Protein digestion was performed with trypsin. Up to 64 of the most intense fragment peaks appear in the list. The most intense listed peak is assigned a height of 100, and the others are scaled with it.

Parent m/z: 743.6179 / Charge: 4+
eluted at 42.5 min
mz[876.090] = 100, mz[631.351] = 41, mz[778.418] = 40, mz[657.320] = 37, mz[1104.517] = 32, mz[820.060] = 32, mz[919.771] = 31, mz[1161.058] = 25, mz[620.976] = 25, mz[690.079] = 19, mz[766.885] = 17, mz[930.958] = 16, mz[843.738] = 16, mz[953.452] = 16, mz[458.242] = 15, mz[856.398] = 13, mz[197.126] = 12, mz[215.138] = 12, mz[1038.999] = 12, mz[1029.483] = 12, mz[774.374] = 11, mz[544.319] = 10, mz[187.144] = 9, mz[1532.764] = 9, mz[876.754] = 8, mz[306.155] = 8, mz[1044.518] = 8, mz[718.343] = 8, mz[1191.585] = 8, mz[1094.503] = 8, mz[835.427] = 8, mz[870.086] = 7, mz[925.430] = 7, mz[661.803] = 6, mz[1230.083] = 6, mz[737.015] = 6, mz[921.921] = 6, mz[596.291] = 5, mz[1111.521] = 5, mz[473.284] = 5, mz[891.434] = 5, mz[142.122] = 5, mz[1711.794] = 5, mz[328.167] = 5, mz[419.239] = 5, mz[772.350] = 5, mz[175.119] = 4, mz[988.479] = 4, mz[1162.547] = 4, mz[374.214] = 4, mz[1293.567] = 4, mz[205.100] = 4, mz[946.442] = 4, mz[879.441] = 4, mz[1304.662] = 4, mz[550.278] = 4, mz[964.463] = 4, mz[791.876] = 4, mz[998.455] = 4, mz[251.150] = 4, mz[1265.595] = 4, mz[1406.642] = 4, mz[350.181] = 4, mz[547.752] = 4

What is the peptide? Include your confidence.
ITMPAHLMTDGRDPMLFEHFSAVAQR
Certainty: confident, 99%

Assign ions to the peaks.
m/z 175.119: y1
m/z 187.144: a2
m/z 197.126: b2-18
m/z 215.138: b2
m/z 251.150: HL internal
m/z 306.155: PAH internal
m/z 328.167: b3-18
m/z 374.214: y3
m/z 419.239: PAHL internal
m/z 458.242: y8(2+)
m/z 473.284: y4
m/z 544.319: y5
m/z 550.278: PAHLM internal
m/z 620.976: y16(3+)
m/z 631.351: y6
m/z 657.320: y23(4+)
m/z 690.079: y24(4+)
m/z 766.885: y13(2+)
m/z 774.374: y20(3+)
m/z 778.418: y7
m/z 820.060: y21(3+)
m/z 843.738: y22(3+)
m/z 876.090: y23(3+)
m/z 919.771: y24(3+)
m/z 930.958: y16(2+)
m/z 953.452: y25(3+)
m/z 964.463: b17(2+)
m/z 988.479: y17(2+)
m/z 1038.999: y18(2+)
m/z 1044.518: y9
m/z 1104.517: y19(2+)
m/z 1111.521: b10
m/z 1161.058: y20(2+)
m/z 1191.585: y10
m/z 1304.662: y11
m/z 1532.764: y13